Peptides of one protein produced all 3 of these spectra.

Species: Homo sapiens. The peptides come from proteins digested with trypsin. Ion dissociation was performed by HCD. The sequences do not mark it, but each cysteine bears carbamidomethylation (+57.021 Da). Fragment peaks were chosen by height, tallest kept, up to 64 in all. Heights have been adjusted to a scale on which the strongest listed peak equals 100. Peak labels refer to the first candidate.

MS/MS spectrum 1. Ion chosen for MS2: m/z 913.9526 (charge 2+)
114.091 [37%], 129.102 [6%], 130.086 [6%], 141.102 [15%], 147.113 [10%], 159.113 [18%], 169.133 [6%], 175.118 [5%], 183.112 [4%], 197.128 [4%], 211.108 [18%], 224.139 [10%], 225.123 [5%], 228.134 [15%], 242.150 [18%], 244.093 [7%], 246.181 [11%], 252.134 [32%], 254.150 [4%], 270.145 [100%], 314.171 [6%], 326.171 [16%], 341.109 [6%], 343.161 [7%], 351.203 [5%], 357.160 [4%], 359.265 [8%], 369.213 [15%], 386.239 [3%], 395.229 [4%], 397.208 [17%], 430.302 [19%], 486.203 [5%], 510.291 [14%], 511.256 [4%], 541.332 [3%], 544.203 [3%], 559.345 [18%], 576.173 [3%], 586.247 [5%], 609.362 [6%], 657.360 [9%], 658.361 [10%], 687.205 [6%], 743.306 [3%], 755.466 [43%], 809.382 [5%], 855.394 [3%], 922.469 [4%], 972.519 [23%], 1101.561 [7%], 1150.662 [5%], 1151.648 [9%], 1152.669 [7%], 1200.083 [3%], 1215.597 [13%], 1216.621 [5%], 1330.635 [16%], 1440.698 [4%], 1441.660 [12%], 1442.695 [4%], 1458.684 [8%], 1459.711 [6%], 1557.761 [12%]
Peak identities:
147.113: y1 +K
246.181: y2 +V
359.265: y3 +L
430.302: y4 +A
559.345: y5 +E
755.466: y7 +PV
972.519: y9 +GC
1101.561: y10 +E
1215.597: y11 +N
1330.635: y12 +D
1458.684: y13 +Q
1557.761: y14 +V
270.145: b2 +[+42.0106]-VQ
369.213: b3 +V
129.102: y1-H2O
130.086: y1-NH3
541.332: y5-H2O
1441.660: y13-NH3
252.134: b2-H2O
351.203: b3-H2O
114.091: a1
242.150: a2
169.133: int. PV-CO
197.128: int. PV
228.134: int. QV
244.093: int. QD
314.171: int. EAL
326.171: int. PVE
343.161: int. VQD
357.160: int. CPV
397.208: int. PVEA
486.203: int. CPVE
510.291: int. PVEAL
609.362: int. PVEALV
Call: [+42.0106]-VQVQDNEGCPVEALVK
Assignment confidence: high

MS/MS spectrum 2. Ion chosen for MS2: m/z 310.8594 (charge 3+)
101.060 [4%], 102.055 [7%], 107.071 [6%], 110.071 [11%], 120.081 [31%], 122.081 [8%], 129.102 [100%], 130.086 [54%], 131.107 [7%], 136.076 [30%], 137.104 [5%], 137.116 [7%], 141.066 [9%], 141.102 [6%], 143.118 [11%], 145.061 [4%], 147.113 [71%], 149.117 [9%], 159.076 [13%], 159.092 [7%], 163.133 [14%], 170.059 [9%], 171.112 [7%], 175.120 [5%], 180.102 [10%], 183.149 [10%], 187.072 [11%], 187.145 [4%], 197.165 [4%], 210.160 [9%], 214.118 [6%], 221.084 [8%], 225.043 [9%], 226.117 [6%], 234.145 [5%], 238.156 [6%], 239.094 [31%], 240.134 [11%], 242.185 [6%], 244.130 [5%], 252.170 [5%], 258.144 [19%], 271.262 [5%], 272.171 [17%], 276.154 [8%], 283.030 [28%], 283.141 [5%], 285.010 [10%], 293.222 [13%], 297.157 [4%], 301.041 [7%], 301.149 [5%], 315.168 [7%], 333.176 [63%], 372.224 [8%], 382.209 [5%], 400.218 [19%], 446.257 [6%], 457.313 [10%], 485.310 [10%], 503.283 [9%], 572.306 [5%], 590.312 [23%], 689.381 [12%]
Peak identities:
147.113: y1 +K
276.154: y2 +E
333.176: y3 +G
446.257: y4 +L
503.283: y5 +G
590.312: y6 +S
689.381: y7 +V
242.185: b2 +IK
485.310: b5 +VSG
129.102: y1-H2O
130.086: y1-NH3
258.144: y2-H2O
315.168: y3-H2O
572.306: y6-H2O
457.313: a5
226.117: int. VSG-H2O
244.130: int. VSG
372.224: int. KVSG
102.055: imm E
Call: IKVSGLGEK
Assignment confidence: high

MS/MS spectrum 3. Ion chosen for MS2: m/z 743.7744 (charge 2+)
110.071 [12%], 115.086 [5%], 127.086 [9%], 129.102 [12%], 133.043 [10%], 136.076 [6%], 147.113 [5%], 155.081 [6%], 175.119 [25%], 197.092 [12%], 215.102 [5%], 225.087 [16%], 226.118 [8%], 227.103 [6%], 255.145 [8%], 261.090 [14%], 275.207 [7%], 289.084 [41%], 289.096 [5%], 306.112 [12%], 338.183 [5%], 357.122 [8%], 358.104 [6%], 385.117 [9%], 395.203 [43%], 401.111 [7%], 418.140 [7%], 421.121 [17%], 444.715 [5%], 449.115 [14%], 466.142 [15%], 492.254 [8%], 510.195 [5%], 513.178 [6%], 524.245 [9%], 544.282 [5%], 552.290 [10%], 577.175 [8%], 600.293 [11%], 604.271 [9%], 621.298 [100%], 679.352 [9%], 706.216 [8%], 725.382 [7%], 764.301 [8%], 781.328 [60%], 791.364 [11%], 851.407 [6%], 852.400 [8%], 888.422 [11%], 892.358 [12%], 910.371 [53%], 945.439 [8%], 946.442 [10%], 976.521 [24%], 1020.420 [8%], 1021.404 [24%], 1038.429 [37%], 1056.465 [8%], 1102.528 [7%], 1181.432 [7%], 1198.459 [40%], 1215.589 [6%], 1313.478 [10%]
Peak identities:
175.119: y1 +R
338.183: y2 +Y
395.203: y3 +G
524.245: y4 +E
621.298: y5 +P
781.328: y6 +C
910.371: y7 +E
1038.429: y8 +Q
1198.459: y9 +C
1313.478: y10 +D
289.084: b2 +[+42.0106]-MD
449.115: b3 +C
577.175: b4 +Q
706.216: b5 +E
604.271: y5-NH3
764.301: y6-NH3
892.358: y7-H2O
1020.420: y8-H2O
1021.404: y8-NH3
1181.432: y9-NH3
261.090: a2
421.121: a3
227.103: int. PE
289.096: int. CQ
418.140: int. CQE
133.043: imm C(cam)
136.076: imm Y
Call: [+42.0106]-MDCQECPEGYR
Assignment confidence: high

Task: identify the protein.
Filamin-A (FLNA, P21333).